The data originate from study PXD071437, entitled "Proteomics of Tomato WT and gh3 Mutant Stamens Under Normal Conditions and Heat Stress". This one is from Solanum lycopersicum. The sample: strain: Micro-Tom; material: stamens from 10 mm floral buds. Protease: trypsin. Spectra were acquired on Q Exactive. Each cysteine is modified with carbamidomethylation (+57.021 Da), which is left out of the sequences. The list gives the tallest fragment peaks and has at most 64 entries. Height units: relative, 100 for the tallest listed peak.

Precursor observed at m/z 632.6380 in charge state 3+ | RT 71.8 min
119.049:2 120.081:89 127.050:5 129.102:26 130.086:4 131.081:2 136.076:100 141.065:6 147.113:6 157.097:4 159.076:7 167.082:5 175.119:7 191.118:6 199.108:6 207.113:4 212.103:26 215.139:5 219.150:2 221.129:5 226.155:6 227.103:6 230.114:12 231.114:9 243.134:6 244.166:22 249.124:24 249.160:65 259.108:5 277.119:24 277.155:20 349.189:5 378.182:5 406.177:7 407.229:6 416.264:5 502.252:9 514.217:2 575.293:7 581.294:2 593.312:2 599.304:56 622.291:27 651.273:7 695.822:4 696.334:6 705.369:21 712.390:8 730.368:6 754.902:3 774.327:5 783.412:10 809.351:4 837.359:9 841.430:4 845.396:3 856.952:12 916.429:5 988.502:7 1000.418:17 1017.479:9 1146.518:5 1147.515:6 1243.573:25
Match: YLASAFPETADHWYPK
Estimated confidence: 99%
Formula: C91H122N20O25; Error: +1.7 ppm; Share of listed intensity explained: 62%; Backbone bonds with an ion: 12 of 15; Taxon: Solanum lycopersicum
What each peak is: F immonium at 120.081, y1-H2O at 129.102, y1-NH3 at 130.086, internal-AS-CO at 131.081, Y immonium at 136.076, internal-AS-H2O at 141.065, y1 at 147.113, internal-AS at 159.076, internal-PE-CO at 199.108, internal-ASA-H2O at 212.103, y2-H2O at 226.155, internal-PE at 227.103, internal-ASA at 230.114, y2 at 244.166, a2 at 249.160, b2 at 277.155, y3 at 407.229, internal-PETAD at 514.217, y4 at 593.312, y10 2+ at 622.291, internal-PETADH at 651.273, y11 2+ at 695.822, y5 at 730.368, y6 at 845.396, y7 at 916.429, y8 at 1017.479, y9 at 1146.518, y9 isotope at 1147.515, y10 at 1243.573